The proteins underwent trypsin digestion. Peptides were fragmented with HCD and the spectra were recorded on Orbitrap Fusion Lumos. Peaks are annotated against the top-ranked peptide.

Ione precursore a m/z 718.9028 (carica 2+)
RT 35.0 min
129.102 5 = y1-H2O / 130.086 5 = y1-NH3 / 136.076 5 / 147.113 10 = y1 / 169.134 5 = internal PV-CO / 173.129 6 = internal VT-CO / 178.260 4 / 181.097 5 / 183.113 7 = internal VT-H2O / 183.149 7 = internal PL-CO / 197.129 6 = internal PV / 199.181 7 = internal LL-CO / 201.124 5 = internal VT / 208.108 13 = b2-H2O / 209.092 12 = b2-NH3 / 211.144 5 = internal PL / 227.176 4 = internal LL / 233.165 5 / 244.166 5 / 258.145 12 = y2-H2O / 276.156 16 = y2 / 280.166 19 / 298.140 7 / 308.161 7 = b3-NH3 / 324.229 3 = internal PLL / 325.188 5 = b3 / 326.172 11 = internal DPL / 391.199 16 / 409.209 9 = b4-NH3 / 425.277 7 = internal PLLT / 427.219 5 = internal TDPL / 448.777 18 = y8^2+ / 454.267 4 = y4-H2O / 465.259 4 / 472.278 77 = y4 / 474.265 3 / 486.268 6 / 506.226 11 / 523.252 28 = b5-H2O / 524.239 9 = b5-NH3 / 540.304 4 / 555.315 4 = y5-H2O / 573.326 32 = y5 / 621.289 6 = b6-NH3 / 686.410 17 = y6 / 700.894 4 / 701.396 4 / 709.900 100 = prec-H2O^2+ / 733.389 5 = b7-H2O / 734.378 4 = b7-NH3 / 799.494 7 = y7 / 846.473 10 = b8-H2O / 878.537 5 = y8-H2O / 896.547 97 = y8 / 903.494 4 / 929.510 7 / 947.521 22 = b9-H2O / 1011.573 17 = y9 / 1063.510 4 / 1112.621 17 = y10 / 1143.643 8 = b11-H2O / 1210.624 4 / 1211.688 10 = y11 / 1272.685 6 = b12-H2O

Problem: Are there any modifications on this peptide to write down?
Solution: No, none.

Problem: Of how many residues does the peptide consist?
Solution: Peptide length = 13 residues.

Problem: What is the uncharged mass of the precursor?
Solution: 1435.791 Da, found by subtracting 1.00728 from the m/z and multiplying the difference by 2.

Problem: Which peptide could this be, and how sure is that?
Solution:
* QPVTDPLLTPVEK (99%)

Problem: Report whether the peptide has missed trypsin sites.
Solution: No.

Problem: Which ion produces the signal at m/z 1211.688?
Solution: The signal at m/z 1211.688 is annotated y11: the last 11 residues (VTDPLLTPVEK), charge 1+.

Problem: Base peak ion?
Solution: That peak, m/z 709.900, is prec-H2O^2+: the whole peptide after loss of water.

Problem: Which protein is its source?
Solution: U3 small nucleolar RNA-associated protein 14 homolog A (UTP14A, Q9BVJ6), residues 197 to 209.